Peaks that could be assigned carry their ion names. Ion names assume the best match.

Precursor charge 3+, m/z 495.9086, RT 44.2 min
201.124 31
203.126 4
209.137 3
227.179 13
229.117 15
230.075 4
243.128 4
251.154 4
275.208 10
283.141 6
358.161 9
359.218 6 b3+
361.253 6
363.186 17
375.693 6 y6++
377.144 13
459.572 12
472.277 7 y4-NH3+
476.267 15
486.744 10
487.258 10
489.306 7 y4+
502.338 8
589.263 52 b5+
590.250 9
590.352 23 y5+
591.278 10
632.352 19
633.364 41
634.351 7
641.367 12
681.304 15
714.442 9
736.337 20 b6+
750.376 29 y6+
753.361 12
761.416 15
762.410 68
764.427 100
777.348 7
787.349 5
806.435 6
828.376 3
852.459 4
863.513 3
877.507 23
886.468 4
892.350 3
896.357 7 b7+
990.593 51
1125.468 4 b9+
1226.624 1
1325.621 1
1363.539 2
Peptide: KMVDDFC[Carbamidomethyl]TQLTK - 99%
Calculated monoisotopic mass: 1484.7003 Da | Precursor mass error: +2.4 ppm | Intensity explained: 21% | Bond coverage: 6 of 11

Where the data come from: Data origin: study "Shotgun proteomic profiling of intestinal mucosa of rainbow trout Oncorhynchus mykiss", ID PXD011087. Taxon: Oncorhynchus mykiss. The sample: material: posterior intestinal mucosa; treatment: mock exposure (sterile tryptic soya broth); time: 3 days post exposure; extract: FASP tryptic digest. enzyme=trypsin. Recorded on TripleTOF 5600.